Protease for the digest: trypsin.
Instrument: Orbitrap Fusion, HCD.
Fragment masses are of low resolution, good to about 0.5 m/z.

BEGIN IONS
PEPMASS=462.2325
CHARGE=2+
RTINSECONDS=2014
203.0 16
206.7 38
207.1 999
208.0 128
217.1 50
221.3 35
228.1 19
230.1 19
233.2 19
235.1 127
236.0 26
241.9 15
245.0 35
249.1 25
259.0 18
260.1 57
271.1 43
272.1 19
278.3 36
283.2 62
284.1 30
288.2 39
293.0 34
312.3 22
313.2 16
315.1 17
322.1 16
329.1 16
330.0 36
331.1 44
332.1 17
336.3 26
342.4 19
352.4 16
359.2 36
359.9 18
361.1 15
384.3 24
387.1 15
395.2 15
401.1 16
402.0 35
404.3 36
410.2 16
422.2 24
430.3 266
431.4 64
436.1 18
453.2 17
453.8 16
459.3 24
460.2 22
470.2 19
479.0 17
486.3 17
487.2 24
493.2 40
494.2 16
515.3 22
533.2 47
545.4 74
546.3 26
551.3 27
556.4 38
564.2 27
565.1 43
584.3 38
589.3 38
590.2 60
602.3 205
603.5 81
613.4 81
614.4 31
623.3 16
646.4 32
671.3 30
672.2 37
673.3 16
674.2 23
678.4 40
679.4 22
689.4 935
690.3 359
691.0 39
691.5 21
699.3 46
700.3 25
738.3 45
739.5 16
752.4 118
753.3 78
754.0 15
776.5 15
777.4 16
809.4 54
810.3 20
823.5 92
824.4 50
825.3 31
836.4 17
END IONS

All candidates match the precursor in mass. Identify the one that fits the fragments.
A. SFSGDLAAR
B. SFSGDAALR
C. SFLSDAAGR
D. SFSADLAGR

Answer: B, SFSGDAALR. Matched ions (b and y): 9 for A, 11 for B, 5 for C and 5 for D.

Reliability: near certain
Annotated peaks:
ion	m/z
a2	207.1
y7	689.4
y7 M+1	690.3
y4	430.3
y6	602.3
b2	235.1
y6 M+1	603.5
y5	545.4
y4 M+1	431.4
b2-H2O	217.1
y2	288.2
y6-H2O	584.3
y3	359.2
y7-H2O	671.3
y5 M+1	546.3